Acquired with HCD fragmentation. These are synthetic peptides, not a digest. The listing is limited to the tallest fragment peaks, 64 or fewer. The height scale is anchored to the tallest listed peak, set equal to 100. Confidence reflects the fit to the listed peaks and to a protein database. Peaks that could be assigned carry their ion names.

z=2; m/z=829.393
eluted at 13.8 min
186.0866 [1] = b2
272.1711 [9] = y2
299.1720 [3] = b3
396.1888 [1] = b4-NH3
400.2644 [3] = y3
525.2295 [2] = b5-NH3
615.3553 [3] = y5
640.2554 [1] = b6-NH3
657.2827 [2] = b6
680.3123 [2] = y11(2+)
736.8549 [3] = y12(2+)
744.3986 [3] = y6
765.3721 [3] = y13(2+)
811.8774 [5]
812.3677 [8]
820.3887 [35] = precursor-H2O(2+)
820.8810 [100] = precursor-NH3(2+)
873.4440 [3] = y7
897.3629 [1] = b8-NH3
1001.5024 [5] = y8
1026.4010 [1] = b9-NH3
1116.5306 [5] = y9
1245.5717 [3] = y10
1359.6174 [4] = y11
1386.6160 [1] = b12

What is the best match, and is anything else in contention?
1. QGINEDQEESQKPR, probability 0.99